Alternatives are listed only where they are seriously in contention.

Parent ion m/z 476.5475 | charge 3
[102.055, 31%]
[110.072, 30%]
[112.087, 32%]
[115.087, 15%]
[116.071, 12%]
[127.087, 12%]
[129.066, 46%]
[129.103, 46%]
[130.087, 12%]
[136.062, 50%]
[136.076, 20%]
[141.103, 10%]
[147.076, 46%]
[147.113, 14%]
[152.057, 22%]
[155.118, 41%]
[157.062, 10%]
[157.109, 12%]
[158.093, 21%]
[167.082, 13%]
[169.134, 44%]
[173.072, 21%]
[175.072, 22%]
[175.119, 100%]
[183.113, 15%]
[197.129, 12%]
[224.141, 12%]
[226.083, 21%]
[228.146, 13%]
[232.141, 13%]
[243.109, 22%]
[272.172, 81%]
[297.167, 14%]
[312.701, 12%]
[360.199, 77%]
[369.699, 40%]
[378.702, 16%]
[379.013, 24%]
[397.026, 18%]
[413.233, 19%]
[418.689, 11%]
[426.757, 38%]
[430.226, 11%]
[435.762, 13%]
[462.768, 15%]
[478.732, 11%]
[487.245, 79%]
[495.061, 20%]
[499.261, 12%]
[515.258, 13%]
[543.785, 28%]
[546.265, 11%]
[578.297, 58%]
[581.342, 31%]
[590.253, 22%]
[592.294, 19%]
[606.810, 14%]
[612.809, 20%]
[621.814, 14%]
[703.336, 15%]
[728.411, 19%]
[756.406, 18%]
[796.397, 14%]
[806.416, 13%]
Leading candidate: SSS(ph)INRIDDANR (strong)
Chemical formula: C52H91N20O25P
Calculated mass: 1426.6202 Da
Error: +0.3 ppm
Intensity explained: 35%
Assigned peaks: y1 at 175.12 | y3 at 360.20 | y5 at 590.25 | y6 at 703.34 | y7++ at 430.23 | y8++ at 487.25 | y9++ at 543.79 | b2 at 175.07 | y1-H2O at 157.11 | y1-NH3 at 158.09 | y8-NH3++ at 478.73 | y10-H3PO4++ at 578.30 | y11-H3PO4++ at 621.81 | b2-H2O at 157.06 | a2 at 147.08 | int. NRID at 499.26 | Imm-R-NH3 at 112.09

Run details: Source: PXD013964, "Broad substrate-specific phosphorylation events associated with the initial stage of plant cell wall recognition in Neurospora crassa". Sampled organism(s): Neurospora crassa. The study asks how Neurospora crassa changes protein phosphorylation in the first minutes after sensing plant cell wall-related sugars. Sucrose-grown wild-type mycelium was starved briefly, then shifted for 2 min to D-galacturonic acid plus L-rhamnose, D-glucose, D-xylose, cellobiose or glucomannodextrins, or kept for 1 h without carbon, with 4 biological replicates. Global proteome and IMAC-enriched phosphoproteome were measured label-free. Experimental condition: strain: FGSC 2489; genotype: wild type; medium: Vogel's salts, pre-grown on 2% sucrose; treatment: D-glucose; dose: 2 mM; time: 2 minute; extract: IMAC phosphopeptide enrichment. Mass spectrometer used: Q Exactive.